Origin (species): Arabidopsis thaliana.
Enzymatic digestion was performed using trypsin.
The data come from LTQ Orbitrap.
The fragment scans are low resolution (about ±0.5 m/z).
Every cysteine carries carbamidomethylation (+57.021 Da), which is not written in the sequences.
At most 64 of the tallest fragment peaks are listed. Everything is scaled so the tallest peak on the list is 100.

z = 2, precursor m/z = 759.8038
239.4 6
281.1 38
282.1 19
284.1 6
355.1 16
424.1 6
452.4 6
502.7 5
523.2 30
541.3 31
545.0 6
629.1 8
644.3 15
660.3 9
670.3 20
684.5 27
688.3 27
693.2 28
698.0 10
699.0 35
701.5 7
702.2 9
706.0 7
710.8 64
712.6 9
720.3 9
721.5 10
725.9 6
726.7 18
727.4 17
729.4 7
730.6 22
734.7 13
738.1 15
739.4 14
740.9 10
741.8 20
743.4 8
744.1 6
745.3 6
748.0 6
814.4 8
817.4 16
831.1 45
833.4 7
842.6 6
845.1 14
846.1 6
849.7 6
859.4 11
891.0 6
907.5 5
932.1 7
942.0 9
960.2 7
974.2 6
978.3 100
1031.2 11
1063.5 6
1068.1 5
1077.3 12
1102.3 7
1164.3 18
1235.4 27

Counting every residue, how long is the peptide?
14 residues long.

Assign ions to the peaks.
284.1 = b3, 355.1 = b4, 424.1 = b5-H2O, 523.2 = b6-H2O, 541.3 = b6, 545.0 = y4, 660.3 = y5 or a7, 670.3 = b7-H2O, 688.3 = b7, 710.8 = prec-H3PO4^2, 727.4 = b8-H2O, 745.3 = b8, 831.1 = y7, 859.4 = b9, 960.2 = y8-H2O, 978.3 = y8, 1077.3 = y9, 1164.3 = y10, 1235.4 = y11

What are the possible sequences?
VAIASVFGNDS(ph)DED
Estimated probability: 0.99
Alternatives: n/a

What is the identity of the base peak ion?
You are looking at y8 at m/z 978.3, which corresponds to the last 8 residues (FGNDSDED), charge 1+.

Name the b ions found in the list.
b3, b4, b6, b7, b8 and b9.

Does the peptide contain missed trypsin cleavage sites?
No site was missed.

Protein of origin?
G-patch domain-containing protein (At5g26610, A0A654G4B6), residues 288 to 301 (shared; other genes: 3).